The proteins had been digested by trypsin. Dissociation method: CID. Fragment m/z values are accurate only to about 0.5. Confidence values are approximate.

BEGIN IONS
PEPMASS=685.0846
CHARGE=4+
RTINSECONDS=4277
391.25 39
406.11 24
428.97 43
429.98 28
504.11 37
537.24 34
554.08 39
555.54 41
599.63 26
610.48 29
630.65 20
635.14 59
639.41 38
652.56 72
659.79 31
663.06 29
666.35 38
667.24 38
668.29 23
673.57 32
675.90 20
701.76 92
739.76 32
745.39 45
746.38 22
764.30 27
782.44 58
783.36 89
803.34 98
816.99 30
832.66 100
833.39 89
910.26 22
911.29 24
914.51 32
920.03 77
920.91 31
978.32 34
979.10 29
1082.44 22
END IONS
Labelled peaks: 391.25 is y3; 504.11 is y4; 555.54 is b15 3+; 635.14 is y5; 652.56 is b17 3+; 739.76 is b13 2+; 764.30 is y6-H2O; 782.44 is y6; 832.66 is b15 2+; 910.26 is y7; 978.32 is b17 2+
Sequence: RQEAPPHIFSISDNAYQFMLTDR with an M+1 precursor
Posterior probability: 60%
Alternatives: RQEAPPHIFSISDN(deam)AYQFMLTDR, probability 10%; RQ(deam)EAPPHIFSISDNAYQFMLTDR, probability 10%; another sequence or form, probability 20%
Precursor neutral mass: 2736.309 Da (M+1 peak)